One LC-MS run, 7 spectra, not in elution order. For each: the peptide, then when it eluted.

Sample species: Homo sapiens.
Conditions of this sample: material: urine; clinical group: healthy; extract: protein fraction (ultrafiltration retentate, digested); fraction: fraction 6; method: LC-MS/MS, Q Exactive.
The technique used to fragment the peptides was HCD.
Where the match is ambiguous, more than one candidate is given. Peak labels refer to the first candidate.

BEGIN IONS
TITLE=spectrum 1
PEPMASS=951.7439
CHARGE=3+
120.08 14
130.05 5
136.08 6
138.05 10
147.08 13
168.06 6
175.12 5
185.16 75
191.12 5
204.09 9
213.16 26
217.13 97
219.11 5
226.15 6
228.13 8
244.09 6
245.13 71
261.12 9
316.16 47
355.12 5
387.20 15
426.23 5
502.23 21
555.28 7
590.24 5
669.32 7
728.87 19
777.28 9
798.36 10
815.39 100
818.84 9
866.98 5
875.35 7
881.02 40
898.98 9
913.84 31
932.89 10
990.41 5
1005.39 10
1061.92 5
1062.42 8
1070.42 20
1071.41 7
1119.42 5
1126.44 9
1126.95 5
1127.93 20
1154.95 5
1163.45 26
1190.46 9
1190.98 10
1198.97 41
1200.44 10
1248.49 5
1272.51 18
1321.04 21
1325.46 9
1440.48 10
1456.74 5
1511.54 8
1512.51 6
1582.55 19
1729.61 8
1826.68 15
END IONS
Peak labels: {"120.08": "Imm-F", "130.05": "y(1)-NH3", "147.08": "y(1)", "185.16": "a(2)", "191.12": "int(FA-CO)", "213.16": "b(2)", "217.13": "int(PF-CO)", "219.11": "int(FA)", "226.15": "int(PK)", "244.09": "y(2)-NH3", "245.13": "int(PF)", "261.12": "y(2)", "316.16": "int(PFA)", "387.20": "int(PFAA)", "426.23": "int(PKAE)", "502.23": "int(PFAAD)", "555.28": "int(PKAEE)", "590.24": "y(5)", "669.32": "int(PKAEEN)", "798.36": "y(7)-NH3", "815.39": "y(7)", "818.84": "y(13)^2", "881.02": "y(22)^3", "932.89": "y(15)^2", "990.41": "y(16)^2", "1061.92": "y(17)-NH3^2", "1062.42": "y(17)-NH3^2 iso1", "1070.42": "y(17)^2", "1119.42": "y(18)-NH3^2", "1127.93": "y(18)^2", "1154.95": "y(19)-NH3^2", "1163.45": "y(19)^2", "1190.46": "y(20)-NH3^2", "1198.97": "y(20)^2", "1272.51": "y(21)^2", "1321.04": "y(22)^2"}
Proposed sequence: VIPFAADC(+57.02)DLDEC(+57.02)TC(+57.02)RDPKAEENQ
P(correct): 0.99
RT (min): 30.2

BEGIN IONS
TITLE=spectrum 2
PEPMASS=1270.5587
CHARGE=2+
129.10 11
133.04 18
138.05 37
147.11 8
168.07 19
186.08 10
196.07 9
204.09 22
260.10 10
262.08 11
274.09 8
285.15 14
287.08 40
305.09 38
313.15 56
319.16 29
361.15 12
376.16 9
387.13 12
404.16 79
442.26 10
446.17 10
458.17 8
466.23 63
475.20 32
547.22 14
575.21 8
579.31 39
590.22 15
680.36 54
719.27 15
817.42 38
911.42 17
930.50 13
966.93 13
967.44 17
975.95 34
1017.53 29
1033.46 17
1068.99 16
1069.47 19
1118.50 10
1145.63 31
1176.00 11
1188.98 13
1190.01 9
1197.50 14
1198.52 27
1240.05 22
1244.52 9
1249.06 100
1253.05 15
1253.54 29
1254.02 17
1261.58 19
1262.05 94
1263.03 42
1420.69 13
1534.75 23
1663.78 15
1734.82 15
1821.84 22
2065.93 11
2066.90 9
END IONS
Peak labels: {"129.10": "y(1)-H2O", "133.04": "Imm-C(cam)", "147.11": "y(1)", "260.10": "int(C(+57.02)V)", "287.08": "b(2)-H2O", "305.09": "b(2)", "319.16": "y(3)", "376.16": "a(3)", "404.16": "b(3)", "446.17": "int(C(+57.02)VAD)", "466.23": "y(4)", "475.20": "b(4)", "579.31": "y(5)", "590.22": "b(5)", "680.36": "y(6)", "719.27": "b(6)", "817.42": "y(7)", "911.42": "y(16)^2", "930.50": "y(8)", "966.93": "y(17)-H2O^2", "967.44": "y(17)-NH3^2", "975.95": "y(17)^2", "1017.53": "y(9)", "1033.46": "y(18)^2", "1145.63": "y(10)", "1188.98": "b(21)-NH3^2", "1190.01": "y(21)-NH3^2", "1197.50": "b(21)^2", "1198.52": "y(21)^2", "1262.05": "parent-NH3^2", "1420.69": "y(12)", "1663.78": "y(14)", "1734.82": "y(15)", "1821.84": "y(16)", "2065.93": "y(18)"}
Proposed sequence: (+43.01)-TC(+57.02)VADESAENC(+57.02)DKSLHTLFGDK
P(correct): 0.99
RT (min): 33.7

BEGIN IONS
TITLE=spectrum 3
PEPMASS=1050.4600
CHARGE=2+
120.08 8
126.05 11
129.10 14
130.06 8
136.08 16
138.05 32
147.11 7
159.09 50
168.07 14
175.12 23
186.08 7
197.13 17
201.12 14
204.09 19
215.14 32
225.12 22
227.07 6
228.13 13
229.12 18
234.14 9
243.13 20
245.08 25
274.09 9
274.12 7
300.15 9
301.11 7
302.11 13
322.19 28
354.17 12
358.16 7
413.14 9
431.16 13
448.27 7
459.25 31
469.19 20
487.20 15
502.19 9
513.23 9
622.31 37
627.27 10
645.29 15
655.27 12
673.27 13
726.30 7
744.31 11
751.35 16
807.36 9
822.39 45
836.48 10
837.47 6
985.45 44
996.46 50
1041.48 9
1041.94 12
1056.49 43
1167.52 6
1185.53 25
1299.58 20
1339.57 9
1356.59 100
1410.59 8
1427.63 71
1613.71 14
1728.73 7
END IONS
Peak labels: {"120.08": "Imm-F", "136.08": "Imm-Y", "159.09": "Imm-W", "175.12": "y(1)", "215.14": "a(2)", "225.12": "b(2)-H2O", "227.07": "int(ED-H2O)", "243.13": "b(2)", "245.08": "int(ED)", "274.12": "int(DW-CO)", "301.11": "int(GNE)", "302.11": "int(DW)", "322.19": "y(2)", "354.17": "b(3)-H2O", "358.16": "int(LED)", "413.14": "int(EDW-H2O)", "431.16": "int(EDW)", "459.25": "y(3)", "469.19": "b(4)-H2O", "487.20": "b(4)", "502.19": "int(EDWA)", "622.31": "y(4)", "655.27": "b(5)-H2O", "726.30": "b(6)-H2O", "744.31": "b(6)", "751.35": "y(5)", "807.36": "y(13)^2", "822.39": "y(6)", "985.45": "y(7)", "1041.94": "parent-NH3^2", "1056.49": "y(8)", "1167.52": "y(9)-H2O", "1185.53": "y(9)", "1299.58": "y(10)", "1339.57": "y(11)-NH3", "1356.59": "y(11)", "1410.59": "y(12)-NH3", "1427.63": "y(12)", "1613.71": "y(13)", "1728.73": "y(14)"}
Proposed sequence: ELEDWAGNEAYAEYHFR
P(correct): 0.99
RT (min): 34.7

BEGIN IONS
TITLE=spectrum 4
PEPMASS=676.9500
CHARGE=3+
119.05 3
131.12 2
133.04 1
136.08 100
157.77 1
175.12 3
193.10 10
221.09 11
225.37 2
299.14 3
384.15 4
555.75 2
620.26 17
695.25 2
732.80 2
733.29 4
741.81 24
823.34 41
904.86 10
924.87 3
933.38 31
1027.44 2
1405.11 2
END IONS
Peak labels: {"133.04": "Imm-C(cam)", "136.08": "Imm-Y", "175.12": "y(1)", "193.10": "a(2)", "221.09": "b(2)", "384.15": "b(3)", "555.75": "y(9)^2", "620.26": "y(10)^2", "695.25": "y(5)", "732.80": "y(12)-H2O^2", "733.29": "y(12)-NH3^2", "741.81": "y(12)^2", "823.34": "y(13)^2", "904.86": "y(14)^2", "924.87": "y(15)-NH3^2", "933.38": "y(15)^2"}
Proposed sequence: YGYYQDETTGRC(+57.02)EAC(+57.02)R
P(correct): 0.90
RT (min): 19.2

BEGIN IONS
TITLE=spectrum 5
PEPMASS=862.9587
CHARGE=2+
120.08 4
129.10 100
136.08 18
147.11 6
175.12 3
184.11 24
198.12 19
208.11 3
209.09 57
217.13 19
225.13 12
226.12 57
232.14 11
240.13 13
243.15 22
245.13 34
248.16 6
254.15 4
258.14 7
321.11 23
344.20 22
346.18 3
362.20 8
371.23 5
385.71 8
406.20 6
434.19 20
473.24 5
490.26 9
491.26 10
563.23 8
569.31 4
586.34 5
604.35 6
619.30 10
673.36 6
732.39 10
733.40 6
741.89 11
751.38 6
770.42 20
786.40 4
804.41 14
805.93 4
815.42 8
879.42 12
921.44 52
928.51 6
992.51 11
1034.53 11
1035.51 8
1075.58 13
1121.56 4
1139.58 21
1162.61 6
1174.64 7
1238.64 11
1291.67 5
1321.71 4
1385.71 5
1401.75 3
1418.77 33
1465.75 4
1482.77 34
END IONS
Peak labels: {"120.08": "Imm-F", "129.10": "y(1)-H2O", "147.11": "y(1)", "225.13": "b(2)-H2O", "226.12": "b(2)-NH3", "243.15": "b(2)", "248.16": "y(2)", "344.20": "y(3)-H2O", "362.20": "y(3)", "473.24": "y(4)-NH3", "490.26": "y(4)", "491.26": "int(PFVF)", "569.31": "b(5)-NH3", "586.34": "b(5)", "604.35": "int(PFVFL)", "619.30": "y(5)", "732.39": "y(6)", "733.40": "b(6)", "741.89": "y(12)^2", "751.38": "int(PFVFLM(+15.99))", "805.93": "y(13)^2", "815.42": "y(7)-CH4SO", "879.42": "y(7)", "928.51": "y(8)-CH4SO", "992.51": "y(8)", "1075.58": "y(9)-CH4SO", "1121.56": "y(9)-H2O", "1139.58": "y(9)", "1174.64": "y(10)-CH4SO", "1238.64": "y(10)", "1321.71": "y(11)-CH4SO", "1385.71": "y(11)", "1418.77": "y(12)-CH4SO", "1465.75": "y(12)-NH3", "1482.77": "y(12)"}
Proposed sequence: NKPFVFLM(+15.99)IEQNTK
P(correct): 0.99
RT (min): 36.5

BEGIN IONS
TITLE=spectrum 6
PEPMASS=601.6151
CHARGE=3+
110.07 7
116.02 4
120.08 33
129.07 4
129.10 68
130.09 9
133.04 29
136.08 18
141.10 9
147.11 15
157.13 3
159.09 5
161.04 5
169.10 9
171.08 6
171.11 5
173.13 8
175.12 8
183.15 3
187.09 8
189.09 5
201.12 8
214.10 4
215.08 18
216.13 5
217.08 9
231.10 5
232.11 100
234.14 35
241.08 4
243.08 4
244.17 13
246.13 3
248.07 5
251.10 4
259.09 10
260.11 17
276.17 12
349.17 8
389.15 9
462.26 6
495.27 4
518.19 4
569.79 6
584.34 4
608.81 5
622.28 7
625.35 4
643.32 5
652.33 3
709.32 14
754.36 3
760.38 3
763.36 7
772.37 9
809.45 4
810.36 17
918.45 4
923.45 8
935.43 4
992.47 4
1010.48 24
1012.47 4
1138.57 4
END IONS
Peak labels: {"120.08": "Imm-F", "129.10": "y(1)-H2O", "130.09": "y(1)-NH3", "133.04": "a(1)", "147.11": "y(1)", "171.08": "int(TS-H2O)", "173.13": "int(SL-CO)", "189.09": "int(TS)", "201.12": "int(SL)", "216.13": "y(2)-H2O", "231.10": "int(EE-CO)", "232.11": "a(2)", "234.14": "y(2)", "241.08": "int(EE-H2O)", "248.07": "int(SC(+57.02))", "259.09": "int(EE)", "260.11": "b(2)", "276.17": "int(FK)", "349.17": "y(3)", "389.15": "b(3)", "462.26": "y(4)", "518.19": "b(4)", "569.79": "y(10)^2", "622.28": "y(5)", "643.32": "y(11)^2", "709.32": "y(6)", "763.36": "y(13)-H2O^2", "772.37": "y(13)^2", "810.36": "y(7)", "923.45": "y(8)", "992.47": "y(9)-H2O", "1010.48": "y(9)", "1138.57": "y(10)"}
Proposed sequence: C(+57.02)VEEFKSLTSC(+57.02)LDSK
P(correct): 0.99
RT (min): 31.7

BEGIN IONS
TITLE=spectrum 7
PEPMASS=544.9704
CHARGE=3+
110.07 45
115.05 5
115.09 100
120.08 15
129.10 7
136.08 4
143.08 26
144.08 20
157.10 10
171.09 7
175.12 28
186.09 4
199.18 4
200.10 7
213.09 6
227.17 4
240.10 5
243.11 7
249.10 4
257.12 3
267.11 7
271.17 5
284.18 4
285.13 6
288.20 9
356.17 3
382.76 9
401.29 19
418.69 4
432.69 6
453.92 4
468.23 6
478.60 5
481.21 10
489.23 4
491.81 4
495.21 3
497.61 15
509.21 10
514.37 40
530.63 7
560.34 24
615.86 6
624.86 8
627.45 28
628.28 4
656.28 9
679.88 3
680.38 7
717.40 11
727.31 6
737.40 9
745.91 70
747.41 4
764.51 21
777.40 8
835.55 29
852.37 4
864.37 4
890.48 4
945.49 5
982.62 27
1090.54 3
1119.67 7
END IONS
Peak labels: {"110.07": "Imm-H", "115.05": "int(GG)", "115.09": "a(1)", "120.08": "Imm-F", "143.08": "b(1)", "175.12": "y(1)", "186.09": "int(GQ)", "199.18": "int(LL-CO)", "200.10": "b(2)", "227.17": "int(LL)", "243.11": "int(GGQ)", "249.10": "int(EH-H2O)", "257.12": "b(3)", "267.11": "int(EH)", "271.17": "y(2)-NH3", "285.13": "int(HF)", "288.20": "y(2)", "356.17": "int(HFA)", "382.76": "y(6)^2", "401.29": "y(3)", "478.60": "y(12)^3", "491.81": "y(8)^2", "495.21": "b(9)-NH3^2", "497.61": "y(13)^3", "514.37": "y(4)", "560.34": "y(9)^2", "615.86": "y(10)-H2O^2", "624.86": "y(10)^2", "627.45": "y(5)", "679.88": "y(11)-H2O^2", "680.38": "y(11)-NH3^2", "717.40": "y(12)^2", "737.40": "y(13)-NH3^2", "745.91": "y(13)^2", "764.51": "y(6)", "835.55": "y(7)", "852.37": "b(8)-NH3", "982.62": "y(8)", "1119.67": "y(9)"}
Proposed sequence: (+43.01)-VGGQEHFAHLLILR
P(correct): 0.99
RT (min): 38.2